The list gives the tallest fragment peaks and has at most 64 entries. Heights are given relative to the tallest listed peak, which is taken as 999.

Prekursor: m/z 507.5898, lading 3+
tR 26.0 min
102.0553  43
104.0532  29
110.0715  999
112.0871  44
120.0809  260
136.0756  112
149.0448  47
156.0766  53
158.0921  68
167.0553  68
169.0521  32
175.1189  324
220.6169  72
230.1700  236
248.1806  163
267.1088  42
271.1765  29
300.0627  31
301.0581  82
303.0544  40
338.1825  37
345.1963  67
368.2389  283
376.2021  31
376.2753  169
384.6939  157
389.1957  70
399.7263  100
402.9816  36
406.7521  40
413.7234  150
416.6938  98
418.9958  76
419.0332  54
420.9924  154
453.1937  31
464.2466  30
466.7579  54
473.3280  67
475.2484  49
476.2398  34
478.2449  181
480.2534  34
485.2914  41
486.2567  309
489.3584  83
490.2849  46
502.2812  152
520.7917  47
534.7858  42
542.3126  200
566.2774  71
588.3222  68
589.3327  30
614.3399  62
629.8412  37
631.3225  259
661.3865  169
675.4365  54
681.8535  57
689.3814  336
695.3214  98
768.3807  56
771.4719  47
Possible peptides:
  (+229.16)-PGTGFHEIMM(+15.99)R [50%]
  (+229.16)-PGTGFHEIM(+15.99)MR [45%]
Localization is not certain.
From protein: Deoxyguanosinetriphosphate triphosphohydrolase (E8L03_12505, A0ABX6NGE6); Protein positions: 423-433; Protein's organism: Oceanidesulfovibrio marinus; Observed mass: 1519.748 Da
Matched peaks, assuming the first: 102.0553 Imm-E; 104.0532 Imm-M; 110.0715 Imm-H; 112.0871 Imm-R-NH3; 120.0809 Imm-F; 158.0921 y1-NH3; 175.1189 y1; 230.1700 cleaved tag; 267.1088 HE internal; 384.6939 y6-CH4SO++; 389.1957 y3-CH4SO; 413.7234 b6++; 416.6938 y6++; 453.1937 y3; 478.2449 b7++; 485.2914 b3; 486.2567 parent-CH4SO+++; 502.2812 y4-CH4SO; 534.7858 b8++; 542.3126 b4; 566.2774 y4; 631.3225 y5-CH4SO; 661.3865 a5; 689.3814 b5; 695.3214 y5; 768.3807 y6-CH4SO

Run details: Origin (species): Oceanidesulfovibrio marinus. Sample details: run type: fraction series; strain: CS1; material: cells. The protease used was trypsin. Spectra were recorded on Q Exactive Plus using HCD fragmentation.